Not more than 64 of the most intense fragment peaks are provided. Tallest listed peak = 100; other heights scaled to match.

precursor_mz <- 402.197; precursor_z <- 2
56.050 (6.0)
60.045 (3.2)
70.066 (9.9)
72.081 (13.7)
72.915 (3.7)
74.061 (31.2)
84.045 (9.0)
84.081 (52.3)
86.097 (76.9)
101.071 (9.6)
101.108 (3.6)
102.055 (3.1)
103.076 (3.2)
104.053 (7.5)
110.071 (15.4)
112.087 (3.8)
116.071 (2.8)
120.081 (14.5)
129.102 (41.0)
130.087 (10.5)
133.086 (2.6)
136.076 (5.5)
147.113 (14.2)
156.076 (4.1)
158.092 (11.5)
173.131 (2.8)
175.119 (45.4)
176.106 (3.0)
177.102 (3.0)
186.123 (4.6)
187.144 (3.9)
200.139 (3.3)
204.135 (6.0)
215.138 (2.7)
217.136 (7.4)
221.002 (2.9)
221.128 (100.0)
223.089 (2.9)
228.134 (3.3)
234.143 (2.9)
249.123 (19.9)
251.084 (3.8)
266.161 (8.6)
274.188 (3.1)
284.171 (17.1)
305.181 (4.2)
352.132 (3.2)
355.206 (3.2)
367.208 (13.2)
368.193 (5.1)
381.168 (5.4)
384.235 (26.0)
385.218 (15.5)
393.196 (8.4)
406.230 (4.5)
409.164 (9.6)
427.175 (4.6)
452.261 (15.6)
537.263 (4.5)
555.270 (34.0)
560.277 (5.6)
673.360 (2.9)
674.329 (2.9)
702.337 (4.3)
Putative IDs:
* TFCPAHK, 99%
Elemental formula: C36H54N10O9S
Intensity explained: 52%
Bond coverage: 6 of 6
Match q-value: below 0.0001
Source protein: Fatty acid synthase (FASN, P49327)
Location: 1879-1885
Protein's organism: Homo sapiens
Annotated peaks:
- 70.066: immonium P
- 74.061: a1
- 84.081: immonium K-17
- 101.108: immonium K
- 110.071: immonium H
- 120.081: immonium F
- 129.102: y1-18
- 130.087: y1-17
- 147.113: y1
- 221.128: a2
- 249.123: b2
- 266.161: y2-18
- 284.171: y2
- 352.132: b3
- 355.206: y3
- 409.164: internal-CPAH
- 452.261: y4
- 555.270: y5
- 702.337: y6

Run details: Derived from Homo sapiens. Conditions of this sample: strain: HEK293; material: cell lysate; extract: GFP-Trap affinity pull-down. The peptides result from digestion with trypsin. Instrument: Q Exactive HF-X; fragmentation: HCD.